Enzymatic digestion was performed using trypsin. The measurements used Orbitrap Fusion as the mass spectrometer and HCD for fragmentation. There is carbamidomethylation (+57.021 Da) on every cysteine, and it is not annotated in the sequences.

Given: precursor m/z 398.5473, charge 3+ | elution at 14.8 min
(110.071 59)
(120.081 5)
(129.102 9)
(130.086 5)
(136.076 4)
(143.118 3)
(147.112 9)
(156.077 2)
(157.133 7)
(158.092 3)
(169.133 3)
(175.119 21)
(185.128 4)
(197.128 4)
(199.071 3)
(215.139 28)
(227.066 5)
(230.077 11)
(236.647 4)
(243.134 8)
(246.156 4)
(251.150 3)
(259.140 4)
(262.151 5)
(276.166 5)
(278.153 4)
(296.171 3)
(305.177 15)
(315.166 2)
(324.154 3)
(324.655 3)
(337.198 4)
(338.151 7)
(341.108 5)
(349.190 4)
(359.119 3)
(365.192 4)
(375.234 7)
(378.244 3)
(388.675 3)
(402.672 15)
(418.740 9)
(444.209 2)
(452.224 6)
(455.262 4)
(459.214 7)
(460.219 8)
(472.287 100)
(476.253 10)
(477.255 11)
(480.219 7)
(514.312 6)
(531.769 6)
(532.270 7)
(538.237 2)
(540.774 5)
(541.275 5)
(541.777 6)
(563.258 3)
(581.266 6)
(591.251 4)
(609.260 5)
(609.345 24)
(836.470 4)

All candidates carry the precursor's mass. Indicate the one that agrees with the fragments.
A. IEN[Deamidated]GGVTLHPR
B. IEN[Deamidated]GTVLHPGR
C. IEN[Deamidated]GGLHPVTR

Option C, IEN[Deamidated]GGLHPVTR. Matches (b and y ions) = 6 for A, 6 for B and 12 for C.

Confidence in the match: almost certain
Ion assignments: 110.071 H immonium | 158.092 y1-NH3 | 169.133 internal-PV-CO | 175.119 y1 | 197.128 internal-PV | 215.139 a2 | 230.077 internal-N[Deamidated]GG | 236.647 y4++ | 243.134 b2 | 251.150 internal-LH | 259.140 y2-NH3 | 276.166 y2 | 296.171 y5-H2O++ | 305.177 y5++ | 359.119 internal-EN[Deamidated]GG | 365.192 internal-GGLH | 375.234 y3 | 418.740 y8++ | 455.262 y4-NH3 | 472.287 y4 | 476.253 y9++ | 531.769 y10-H2O++ | 532.270 y10-H2O++ M+1 | 540.774 y10++ | 541.275 y10++ M+1 | 541.777 y10++ M+2 | 609.345 y5 | 836.470 y8